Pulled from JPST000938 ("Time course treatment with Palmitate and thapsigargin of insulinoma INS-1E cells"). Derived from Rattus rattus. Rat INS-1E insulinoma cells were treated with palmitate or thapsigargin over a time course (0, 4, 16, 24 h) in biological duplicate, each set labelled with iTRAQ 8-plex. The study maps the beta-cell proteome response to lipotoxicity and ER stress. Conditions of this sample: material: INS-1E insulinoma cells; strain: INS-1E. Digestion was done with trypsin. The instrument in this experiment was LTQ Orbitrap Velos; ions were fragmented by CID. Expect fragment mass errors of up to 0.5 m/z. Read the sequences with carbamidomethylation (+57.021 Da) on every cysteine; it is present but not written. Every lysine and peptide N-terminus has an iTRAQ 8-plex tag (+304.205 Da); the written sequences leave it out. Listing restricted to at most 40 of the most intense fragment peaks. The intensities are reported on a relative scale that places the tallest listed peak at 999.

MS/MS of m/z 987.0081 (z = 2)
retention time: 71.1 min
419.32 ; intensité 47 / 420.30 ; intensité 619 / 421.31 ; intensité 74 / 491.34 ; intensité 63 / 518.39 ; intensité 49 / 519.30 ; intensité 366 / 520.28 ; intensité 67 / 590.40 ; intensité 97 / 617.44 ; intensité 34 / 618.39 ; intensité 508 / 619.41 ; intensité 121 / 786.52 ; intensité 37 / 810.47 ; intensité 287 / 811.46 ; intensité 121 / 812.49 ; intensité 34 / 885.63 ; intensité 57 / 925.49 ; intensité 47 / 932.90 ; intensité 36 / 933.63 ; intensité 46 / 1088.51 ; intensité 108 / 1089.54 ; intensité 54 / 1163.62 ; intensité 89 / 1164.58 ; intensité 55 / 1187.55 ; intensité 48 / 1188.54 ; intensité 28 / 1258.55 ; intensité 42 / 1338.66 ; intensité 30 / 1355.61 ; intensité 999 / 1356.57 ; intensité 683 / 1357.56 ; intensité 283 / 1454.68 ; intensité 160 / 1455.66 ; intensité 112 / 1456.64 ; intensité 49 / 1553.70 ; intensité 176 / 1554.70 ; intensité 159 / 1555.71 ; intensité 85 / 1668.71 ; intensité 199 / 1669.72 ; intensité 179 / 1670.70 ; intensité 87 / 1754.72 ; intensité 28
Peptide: DVVPAVYDCTLNFR - 0.99
Mods: only the fixed ones | Molecular formula: C81[13C]7H137N22[15N]O26S | Calculated mass: 1972.0031 Da | Intensity explained: 83% | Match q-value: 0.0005 | Neutral mass: 1972.002 Da
Fragment ions: 419.32: y3-NH3 | 420.30: b1 | 421.31: b1 M+1 | 491.34: a2 | 519.30: b2 | 520.28: b2 M+1 | 590.40: a3 | 618.39: b3 | 619.41: b3 M+1 | 786.52: b5 | 810.47: y6 | 811.46: y6 M+1 | 885.63: b6 | 925.49: y7 | 1088.51: y8 | 1089.54: y8 M+1 | 1163.62: b8 | 1164.58: b8 M+1 | 1187.55: y9 | 1188.54: y9 M+1 | 1258.55: y10 | 1338.66: y11-NH3 | 1355.61: y11 | 1356.57: y11 M+1 | 1454.68: y12 | 1455.66: y12 M+1 | 1553.70: y13 | 1554.70: y13 M+1